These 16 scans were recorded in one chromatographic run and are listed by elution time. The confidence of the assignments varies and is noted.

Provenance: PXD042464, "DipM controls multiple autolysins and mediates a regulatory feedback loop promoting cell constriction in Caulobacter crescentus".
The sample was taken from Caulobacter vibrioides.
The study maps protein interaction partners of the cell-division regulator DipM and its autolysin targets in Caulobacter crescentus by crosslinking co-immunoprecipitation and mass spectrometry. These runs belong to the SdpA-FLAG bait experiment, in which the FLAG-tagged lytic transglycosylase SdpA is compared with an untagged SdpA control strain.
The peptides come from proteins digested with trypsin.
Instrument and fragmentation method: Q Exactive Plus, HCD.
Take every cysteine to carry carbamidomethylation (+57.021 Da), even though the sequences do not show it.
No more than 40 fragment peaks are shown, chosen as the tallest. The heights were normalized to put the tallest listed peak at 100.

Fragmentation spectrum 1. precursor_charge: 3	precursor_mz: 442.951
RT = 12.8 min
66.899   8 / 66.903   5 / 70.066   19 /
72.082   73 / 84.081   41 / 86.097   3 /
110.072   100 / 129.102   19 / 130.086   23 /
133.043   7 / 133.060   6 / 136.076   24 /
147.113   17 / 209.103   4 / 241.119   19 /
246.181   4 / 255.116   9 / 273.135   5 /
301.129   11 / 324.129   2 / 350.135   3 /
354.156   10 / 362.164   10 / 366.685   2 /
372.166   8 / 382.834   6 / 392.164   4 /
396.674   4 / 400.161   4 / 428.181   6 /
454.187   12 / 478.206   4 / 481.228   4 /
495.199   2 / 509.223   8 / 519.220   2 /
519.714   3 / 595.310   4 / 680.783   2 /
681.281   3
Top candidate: not identified

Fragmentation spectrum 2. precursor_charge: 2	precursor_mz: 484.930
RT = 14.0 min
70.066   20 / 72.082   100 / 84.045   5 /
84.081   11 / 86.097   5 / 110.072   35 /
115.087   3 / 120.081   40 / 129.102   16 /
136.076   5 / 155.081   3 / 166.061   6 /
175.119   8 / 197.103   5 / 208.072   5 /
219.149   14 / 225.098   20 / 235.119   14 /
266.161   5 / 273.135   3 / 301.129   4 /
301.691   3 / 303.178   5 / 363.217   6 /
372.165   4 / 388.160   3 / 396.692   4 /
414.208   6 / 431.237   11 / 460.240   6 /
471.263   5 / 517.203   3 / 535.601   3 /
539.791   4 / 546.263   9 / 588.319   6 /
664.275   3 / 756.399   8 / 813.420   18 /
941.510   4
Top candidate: no reliable match
Seems to contain ions of: VFSHYEPHKGPIDQQR (4+, m/z 485.24): y(1)+ 175.119, y(2)+ 303.178, y(3)+ 431.237, y(4)+ 546.263, y(6)+ 756.399, y(7)+ 813.420, y(8)+ 941.510

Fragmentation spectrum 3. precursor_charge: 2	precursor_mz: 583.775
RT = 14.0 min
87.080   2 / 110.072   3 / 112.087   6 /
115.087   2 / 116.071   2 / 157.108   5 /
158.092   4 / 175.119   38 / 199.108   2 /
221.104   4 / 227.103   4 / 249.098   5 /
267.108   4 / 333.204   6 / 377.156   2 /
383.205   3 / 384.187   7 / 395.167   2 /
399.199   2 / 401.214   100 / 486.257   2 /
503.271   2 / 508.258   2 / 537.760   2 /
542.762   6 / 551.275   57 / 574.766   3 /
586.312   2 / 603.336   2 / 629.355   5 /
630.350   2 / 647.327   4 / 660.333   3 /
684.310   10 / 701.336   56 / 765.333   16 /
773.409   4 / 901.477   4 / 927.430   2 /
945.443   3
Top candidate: not identified

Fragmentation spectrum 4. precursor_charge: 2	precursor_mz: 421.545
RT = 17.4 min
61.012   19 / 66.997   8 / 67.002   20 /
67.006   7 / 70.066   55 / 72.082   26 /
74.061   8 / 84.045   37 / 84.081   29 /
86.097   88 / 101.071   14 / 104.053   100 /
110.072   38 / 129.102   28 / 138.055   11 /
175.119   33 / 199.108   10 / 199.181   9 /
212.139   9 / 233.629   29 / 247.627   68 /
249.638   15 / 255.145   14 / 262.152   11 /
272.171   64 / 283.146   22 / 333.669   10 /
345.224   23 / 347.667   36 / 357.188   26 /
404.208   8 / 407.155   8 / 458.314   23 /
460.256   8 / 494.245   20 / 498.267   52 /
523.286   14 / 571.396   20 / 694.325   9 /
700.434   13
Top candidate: no confident match
Seems to contain ions of: RAEHAELIAVR (3+, m/z 422.24): y(1)+ 175.119, y(3)+ 345.224, b(3)+ 357.188, b(4)+ 494.245, y(5)+ 571.396, b(6)+ 694.325, y(6)+ 700.434

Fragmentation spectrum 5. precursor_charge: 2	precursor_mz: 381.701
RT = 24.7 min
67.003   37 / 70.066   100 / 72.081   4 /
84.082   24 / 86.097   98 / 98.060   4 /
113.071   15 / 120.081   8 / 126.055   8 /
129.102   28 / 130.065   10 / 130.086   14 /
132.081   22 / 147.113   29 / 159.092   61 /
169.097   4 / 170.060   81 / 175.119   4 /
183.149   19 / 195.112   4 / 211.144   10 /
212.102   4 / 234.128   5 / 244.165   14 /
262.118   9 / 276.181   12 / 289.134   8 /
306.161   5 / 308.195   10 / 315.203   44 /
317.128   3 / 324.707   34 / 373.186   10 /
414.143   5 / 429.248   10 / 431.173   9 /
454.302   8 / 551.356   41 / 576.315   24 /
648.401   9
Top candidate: unidentified

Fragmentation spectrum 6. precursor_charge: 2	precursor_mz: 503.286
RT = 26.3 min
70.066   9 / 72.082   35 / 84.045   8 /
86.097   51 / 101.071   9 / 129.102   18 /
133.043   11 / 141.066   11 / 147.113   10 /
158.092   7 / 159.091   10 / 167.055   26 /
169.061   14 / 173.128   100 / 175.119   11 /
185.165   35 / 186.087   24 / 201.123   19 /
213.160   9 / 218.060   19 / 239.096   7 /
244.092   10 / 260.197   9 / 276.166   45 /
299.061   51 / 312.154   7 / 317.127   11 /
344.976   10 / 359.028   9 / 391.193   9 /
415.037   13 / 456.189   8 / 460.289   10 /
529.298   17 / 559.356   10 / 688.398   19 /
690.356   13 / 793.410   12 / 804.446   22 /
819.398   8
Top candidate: LVTYPDVAK
Confidence: 45%
Labelled peaks: {"imm. P": 70.066, "imm. V": 72.082, "imm. L/I": 86.097, "y(1)-H2O+": 129.102, "y(1)+": 147.113, "a(2)+": 185.165, "y(2)-NH3+": 201.123, "b(2)+": 213.160, "internal PDV": 312.154, "y(5)+": 529.298, "y(7)+": 793.410}

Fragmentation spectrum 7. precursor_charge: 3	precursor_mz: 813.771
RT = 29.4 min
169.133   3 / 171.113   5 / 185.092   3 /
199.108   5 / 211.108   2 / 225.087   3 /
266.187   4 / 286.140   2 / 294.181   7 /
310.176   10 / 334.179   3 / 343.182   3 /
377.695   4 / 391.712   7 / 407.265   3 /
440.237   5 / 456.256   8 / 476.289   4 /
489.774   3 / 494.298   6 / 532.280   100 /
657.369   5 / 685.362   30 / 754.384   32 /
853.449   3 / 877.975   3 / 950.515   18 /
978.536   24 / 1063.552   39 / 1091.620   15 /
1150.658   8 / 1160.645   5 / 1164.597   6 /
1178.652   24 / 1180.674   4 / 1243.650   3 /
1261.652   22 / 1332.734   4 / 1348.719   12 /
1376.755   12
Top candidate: none found

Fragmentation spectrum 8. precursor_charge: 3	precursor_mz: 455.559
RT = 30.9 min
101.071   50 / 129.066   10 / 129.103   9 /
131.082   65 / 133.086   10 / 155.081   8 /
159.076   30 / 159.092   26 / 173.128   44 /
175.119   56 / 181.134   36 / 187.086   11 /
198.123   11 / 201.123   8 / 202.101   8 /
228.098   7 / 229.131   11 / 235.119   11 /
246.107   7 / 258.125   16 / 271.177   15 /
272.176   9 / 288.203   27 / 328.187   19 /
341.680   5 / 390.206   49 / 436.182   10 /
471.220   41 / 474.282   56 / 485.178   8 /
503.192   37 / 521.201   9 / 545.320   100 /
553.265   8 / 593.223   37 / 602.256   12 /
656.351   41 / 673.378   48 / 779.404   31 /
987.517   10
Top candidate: no confident match

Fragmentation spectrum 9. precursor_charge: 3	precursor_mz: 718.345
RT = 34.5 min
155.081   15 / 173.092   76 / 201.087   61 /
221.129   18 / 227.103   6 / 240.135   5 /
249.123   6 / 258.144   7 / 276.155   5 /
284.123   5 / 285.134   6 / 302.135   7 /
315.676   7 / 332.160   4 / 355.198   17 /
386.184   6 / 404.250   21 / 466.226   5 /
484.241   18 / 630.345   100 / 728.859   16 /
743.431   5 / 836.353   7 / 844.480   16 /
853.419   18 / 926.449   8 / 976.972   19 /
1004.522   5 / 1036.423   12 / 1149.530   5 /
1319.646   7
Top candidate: EAFRYVSNCPLPTPSGAMR
Confidence: 30%
Labelled peaks: {"a(2)+": 173.092, "b(2)+": 201.087, "b(8)++": 484.241, "b(7)+": 853.419, "y(17)++": 976.972, "b(11)-H2O+": 1319.646}

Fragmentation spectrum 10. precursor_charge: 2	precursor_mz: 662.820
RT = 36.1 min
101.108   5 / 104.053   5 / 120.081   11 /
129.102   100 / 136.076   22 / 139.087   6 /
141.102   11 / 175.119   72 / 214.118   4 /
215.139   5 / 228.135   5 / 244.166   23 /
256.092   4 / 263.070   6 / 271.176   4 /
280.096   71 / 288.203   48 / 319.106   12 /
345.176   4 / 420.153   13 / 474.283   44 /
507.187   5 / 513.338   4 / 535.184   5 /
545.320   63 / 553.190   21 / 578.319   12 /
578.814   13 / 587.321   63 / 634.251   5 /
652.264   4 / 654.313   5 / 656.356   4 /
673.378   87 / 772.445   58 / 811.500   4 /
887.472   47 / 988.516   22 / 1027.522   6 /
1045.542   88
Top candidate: not identified

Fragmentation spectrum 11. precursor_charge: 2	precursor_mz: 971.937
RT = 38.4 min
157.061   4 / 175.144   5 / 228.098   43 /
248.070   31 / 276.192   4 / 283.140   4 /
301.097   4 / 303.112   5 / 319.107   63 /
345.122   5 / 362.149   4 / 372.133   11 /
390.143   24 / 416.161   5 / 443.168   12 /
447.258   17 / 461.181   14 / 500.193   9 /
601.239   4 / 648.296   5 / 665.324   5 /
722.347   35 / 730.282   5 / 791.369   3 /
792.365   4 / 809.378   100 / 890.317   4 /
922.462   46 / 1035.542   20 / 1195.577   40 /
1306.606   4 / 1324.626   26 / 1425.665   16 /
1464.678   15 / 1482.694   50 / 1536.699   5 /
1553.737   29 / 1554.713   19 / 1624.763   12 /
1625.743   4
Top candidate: not identified

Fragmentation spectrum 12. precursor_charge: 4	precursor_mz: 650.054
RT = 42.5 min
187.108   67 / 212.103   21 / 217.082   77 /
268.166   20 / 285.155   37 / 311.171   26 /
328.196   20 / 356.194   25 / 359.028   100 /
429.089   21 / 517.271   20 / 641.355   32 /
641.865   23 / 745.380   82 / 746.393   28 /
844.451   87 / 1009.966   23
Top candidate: no confident match

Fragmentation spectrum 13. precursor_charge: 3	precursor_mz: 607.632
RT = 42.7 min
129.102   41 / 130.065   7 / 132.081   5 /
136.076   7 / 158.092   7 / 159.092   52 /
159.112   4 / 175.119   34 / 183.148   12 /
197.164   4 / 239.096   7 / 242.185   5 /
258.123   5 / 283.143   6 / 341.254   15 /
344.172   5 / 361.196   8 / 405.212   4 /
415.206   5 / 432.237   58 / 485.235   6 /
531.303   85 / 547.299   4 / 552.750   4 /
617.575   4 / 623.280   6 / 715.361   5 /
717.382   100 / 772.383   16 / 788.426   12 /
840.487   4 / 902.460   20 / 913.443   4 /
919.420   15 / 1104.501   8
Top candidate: KIVSDGNGM(+15.99)NAWVAWR with an M+1 precursor
Confidence: 90%
Order taken from the database: K1-I2, S4-M9
Labelled peaks: {"y(1)-NH3+": 158.092, "imm. W": 159.092, "y(1)+": 175.119, "b(2)+": 242.185, "internal AW": 258.123, "b(3)+": 341.254, "y(2)-NH3+": 344.172, "y(2)+": 361.196, "y(3)-NH3+": 415.206, "y(3)+": 432.237, "y(4)+": 531.303, "y(5)+": 717.382, "y(6)+": 788.426, "y(7)+": 902.460}

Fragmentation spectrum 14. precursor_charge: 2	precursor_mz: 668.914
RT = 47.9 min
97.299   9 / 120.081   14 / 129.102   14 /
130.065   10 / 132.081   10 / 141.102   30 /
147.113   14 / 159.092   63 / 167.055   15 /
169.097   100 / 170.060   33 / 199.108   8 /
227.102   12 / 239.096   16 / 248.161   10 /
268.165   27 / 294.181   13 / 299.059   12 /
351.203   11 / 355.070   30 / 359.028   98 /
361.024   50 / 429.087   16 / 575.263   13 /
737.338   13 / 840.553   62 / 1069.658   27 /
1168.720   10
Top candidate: unknown

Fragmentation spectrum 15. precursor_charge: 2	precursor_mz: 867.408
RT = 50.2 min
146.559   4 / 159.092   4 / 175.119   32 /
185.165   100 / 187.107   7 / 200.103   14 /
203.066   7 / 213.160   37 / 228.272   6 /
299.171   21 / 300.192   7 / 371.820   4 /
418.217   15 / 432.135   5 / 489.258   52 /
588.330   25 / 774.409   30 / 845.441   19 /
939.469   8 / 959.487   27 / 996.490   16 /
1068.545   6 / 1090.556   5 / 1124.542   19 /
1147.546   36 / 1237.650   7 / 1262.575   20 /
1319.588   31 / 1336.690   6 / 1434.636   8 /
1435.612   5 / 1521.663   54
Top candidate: unknown

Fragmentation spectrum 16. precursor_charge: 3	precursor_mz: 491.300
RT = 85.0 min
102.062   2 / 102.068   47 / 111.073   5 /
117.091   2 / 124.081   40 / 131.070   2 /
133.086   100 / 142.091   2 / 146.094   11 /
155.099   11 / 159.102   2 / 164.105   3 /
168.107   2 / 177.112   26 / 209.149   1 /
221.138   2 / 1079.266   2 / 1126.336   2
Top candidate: not identified